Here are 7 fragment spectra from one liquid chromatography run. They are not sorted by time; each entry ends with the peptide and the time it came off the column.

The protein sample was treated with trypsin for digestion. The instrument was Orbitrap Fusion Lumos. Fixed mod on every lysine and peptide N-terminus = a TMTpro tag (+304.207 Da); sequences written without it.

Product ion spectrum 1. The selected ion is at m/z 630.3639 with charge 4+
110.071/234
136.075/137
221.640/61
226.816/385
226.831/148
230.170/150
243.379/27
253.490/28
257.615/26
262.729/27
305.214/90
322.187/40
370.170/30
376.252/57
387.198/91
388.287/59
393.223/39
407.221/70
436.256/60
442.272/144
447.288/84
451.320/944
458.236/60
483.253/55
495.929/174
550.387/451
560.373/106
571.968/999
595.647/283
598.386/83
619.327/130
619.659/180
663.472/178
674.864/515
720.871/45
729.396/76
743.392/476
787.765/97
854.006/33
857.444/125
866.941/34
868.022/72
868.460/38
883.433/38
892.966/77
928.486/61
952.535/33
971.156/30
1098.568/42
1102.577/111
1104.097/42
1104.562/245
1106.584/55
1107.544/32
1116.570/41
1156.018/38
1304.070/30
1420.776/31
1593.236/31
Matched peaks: 451.320 y1 +K | 550.387 y2 +V | 663.472 y3 +L | 436.256 b1 +M | 674.864 b9^2+ | 743.392 b10^2+ +H | 495.929 b10^3+ | 857.444 b12^2+ +ID | 571.968 b12^3+ | 892.966 b13^2+ +A | 595.647 b13^3+ | 928.486 b14^2+ +A | 619.327 b14^3+ | 110.071 Imm-H | 305.214 intact tag | 619.659 b14^3+ 13C
Candidate: MLTQGERVEHIDAALVK (confidence 0.99)
Retention time: 66.4 min

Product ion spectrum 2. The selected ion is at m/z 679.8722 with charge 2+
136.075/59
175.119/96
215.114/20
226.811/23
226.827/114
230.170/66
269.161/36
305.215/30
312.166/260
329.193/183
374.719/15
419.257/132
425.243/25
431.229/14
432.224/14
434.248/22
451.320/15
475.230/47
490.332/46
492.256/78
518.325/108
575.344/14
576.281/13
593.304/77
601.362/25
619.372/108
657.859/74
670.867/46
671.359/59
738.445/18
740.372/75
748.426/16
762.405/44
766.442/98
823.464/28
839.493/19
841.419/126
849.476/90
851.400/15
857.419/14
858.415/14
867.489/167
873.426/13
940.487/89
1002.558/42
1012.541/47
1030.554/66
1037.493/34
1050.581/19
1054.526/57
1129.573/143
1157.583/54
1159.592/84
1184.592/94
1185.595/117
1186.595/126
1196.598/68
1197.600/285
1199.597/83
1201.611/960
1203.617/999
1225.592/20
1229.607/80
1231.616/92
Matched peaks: 175.119 y1 +R | 329.193 y3 +PG | 492.256 y4 +Y | 593.304 y5 +T | 740.372 y6 +F | 841.419 y7 +T | 940.487 y8 +V | 419.257 b1 +N | 518.325 b2 +V | 619.372 b3 +T | 766.442 b4 +F | 867.489 b5 +T | 1030.554 b6 +Y | 215.114 y2-NH3 | 312.166 y3-NH3 | 475.230 y4-NH3 | 576.281 y5-NH3 | 601.362 b3-H2O | 748.426 b4-H2O | 849.476 b5-H2O | 1012.541 b6-H2O | 490.332 a2 | 738.445 a4 | 839.493 a5 | 1002.558 a6 | 670.867 precursor-H2O^2+ | 671.359 precursor-NH3^2+ | 136.075 Imm-Y | 305.215 intact tag
Candidate: NVTFTYPGR (confidence 0.99)
Retention time: 57.3 min

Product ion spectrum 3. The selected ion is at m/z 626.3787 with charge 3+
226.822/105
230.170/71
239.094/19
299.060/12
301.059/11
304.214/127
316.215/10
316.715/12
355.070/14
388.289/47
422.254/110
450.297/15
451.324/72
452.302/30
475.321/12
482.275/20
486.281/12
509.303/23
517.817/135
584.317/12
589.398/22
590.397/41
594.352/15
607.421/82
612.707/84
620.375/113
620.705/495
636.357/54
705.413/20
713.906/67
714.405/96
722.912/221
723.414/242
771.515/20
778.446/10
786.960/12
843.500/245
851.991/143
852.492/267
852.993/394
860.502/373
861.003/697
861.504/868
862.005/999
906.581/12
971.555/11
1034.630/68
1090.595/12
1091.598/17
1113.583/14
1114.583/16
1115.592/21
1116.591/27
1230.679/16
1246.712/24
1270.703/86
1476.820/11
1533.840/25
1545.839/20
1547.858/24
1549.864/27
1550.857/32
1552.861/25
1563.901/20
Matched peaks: 451.324 y1 +K | 607.421 y2 +R | 304.214 y2^2+ | 906.581 y5 +ALD | 1034.630 y6 +Q | 517.817 y6^2+ | 1246.712 y8 +PD | 475.321 b2 +GI | 316.215 b3^2+ +R | 843.500 b5 +PD | 422.254 b5^2+ | 971.555 b6 +Q | 486.281 b6^2+ | 1270.703 b9 +ALD | 713.906 b10^2+ +R | 590.397 y2-NH3 | 705.413 y3-NH3 | 509.303 y6-NH3^2+ | 620.375 precursor-H2O^3+ | 620.705 precursor-NH3^3+ | 482.275 internal IRPD | 714.405 b10^2+ 13C
Candidate: GIRPDQALDRK (confidence 0.99)
Retention time: 46.7 min

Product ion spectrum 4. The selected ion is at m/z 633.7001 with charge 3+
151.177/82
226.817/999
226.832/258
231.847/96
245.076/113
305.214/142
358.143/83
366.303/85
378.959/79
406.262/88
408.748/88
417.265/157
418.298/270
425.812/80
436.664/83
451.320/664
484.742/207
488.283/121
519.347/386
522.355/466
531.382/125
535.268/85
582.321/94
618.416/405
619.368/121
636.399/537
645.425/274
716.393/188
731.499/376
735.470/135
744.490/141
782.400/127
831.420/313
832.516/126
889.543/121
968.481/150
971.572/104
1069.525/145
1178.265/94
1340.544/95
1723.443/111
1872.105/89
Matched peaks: 488.283 y4 | 716.393 y6 +ID | 831.420 y7 +D | 968.481 y8 +H | 484.742 y8^2+ | 1069.525 y9 +T | 535.268 y9^2+ | 406.262 b1 +T | 519.347 b2 +I | 618.416 b3 +V | 731.499 b4 +L | 305.214 intact tag
Candidate: TIVLVTHDIDEALR (confidence 0.99)
Retention time: 84.6 min

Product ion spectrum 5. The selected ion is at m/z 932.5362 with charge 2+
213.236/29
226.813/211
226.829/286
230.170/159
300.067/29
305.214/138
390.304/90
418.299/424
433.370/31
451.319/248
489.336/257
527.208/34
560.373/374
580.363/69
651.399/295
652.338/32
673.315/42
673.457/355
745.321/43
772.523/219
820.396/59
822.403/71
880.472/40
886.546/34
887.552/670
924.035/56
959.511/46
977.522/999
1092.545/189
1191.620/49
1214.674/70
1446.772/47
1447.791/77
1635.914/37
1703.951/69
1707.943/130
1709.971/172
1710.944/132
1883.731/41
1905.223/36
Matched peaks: 451.319 y1 +K | 580.363 y2 +E | 651.399 y3 +A | 880.472 y6 +GGD | 977.522 y7 +P | 1092.545 y8 +D | 1191.620 y9 +V | 1446.772 y12 +AAL | 418.299 b1 +L | 489.336 b2 +A | 560.373 b3 +A | 673.457 b4 +L | 772.523 b5 +V | 887.552 b6 +D | 959.511 y7-H2O | 390.304 a1 | 527.208 internal PGGDAE | 305.214 intact tag
Candidate: LAALVDPGGDAEK (confidence 0.99)
Retention time: 76.0 min

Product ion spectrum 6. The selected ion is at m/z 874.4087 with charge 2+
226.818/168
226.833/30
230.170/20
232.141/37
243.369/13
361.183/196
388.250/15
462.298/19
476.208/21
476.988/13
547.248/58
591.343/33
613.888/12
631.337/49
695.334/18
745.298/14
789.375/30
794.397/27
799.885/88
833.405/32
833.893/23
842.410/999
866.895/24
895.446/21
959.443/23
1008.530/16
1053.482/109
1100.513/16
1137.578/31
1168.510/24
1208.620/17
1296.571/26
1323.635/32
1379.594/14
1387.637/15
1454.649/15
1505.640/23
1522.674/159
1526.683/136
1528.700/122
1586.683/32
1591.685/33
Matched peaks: 232.141 y2 +GR | 361.183 y3 +E | 476.208 y4 +D | 547.248 y5 +A | 789.375 y7 +LE | 1053.482 y9 +YT | 1168.510 y10 +D | 1296.571 y11 +Q | 695.334 b3 +M(ox)QD | 959.443 b5 +YT | 1387.637 b9 | 631.337 b3-CH4SO | 794.397 b4-CH4SO | 895.446 b5-CH4SO | 1008.530 b6-CH4SO | 1137.578 b7-CH4SO | 1323.635 b9-CH4SO | 842.410 precursor-CH4SO^2+
Candidate: M(ox)QDYTLEADEGR (confidence 0.95)
Retention time: 45.0 min

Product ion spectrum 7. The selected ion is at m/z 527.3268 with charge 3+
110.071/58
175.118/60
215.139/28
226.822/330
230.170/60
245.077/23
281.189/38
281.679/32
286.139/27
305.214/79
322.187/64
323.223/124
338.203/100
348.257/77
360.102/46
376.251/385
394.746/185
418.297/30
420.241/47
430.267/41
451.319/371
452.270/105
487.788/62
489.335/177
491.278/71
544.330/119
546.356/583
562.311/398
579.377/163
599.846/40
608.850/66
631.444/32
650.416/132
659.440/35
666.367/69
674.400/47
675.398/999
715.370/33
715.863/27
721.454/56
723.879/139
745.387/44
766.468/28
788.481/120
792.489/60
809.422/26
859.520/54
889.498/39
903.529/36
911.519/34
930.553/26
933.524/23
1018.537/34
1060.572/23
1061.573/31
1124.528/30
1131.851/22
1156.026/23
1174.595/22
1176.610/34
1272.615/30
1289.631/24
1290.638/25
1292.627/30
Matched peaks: 451.319 y1 +K | 579.377 y2 +Q | 650.416 y3 +A | 721.454 y4 +A | 792.489 y5 +A | 420.241 b1 +D | 491.278 b2 +A | 562.311 b3 +A | 675.398 b4 +L | 788.481 b5 +I | 859.520 b6 +A | 930.553 b7 +A | 281.679 y2-NH3^2+ | 305.214 intact tag
Candidate: DAALIAAAQK (confidence 0.99)
Retention time: 62.9 min